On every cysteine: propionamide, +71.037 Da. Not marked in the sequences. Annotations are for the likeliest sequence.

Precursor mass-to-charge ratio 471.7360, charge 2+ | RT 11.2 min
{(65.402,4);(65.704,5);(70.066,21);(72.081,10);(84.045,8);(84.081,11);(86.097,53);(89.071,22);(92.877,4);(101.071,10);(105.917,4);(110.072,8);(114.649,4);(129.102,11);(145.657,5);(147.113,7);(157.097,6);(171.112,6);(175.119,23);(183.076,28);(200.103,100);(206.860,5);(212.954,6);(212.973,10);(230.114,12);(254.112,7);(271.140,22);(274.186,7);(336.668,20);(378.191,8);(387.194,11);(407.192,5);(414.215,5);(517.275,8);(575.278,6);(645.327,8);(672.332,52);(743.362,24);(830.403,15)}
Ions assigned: 175.119 is y1; 387.194 is y3; 575.278 is y5; 672.332 is y6; 336.668 is y6++; 743.362 is y7; 200.103 is b2; 271.140 is b3; 183.076 is b2-NH3; 254.112 is b3-NH3; 70.066 is Imm-P; 84.045 is Imm-Q-NH3; 101.071 is Imm-Q
Top candidate: AQAPSTPDR (0.99)
Modified residues: none | Chemical formula: C38H63N13O15 | Calculated mass: 941.4567 Da | Protein match: Solute carrier family 12 member 7 (SLC12A7, A0AAA9SNA1) | Species: Bos taurus | Stretches of unproven order: A1-Q2, S5-T6, P7-D8

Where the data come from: The sample was taken from Bos taurus. Sample details: strain: German Holstein; material: kidney cortex and medulla; medium: total mixed ration, 15% crude protein. The peptides result from digestion with trypsin. Source instrument: Q Exactive HF.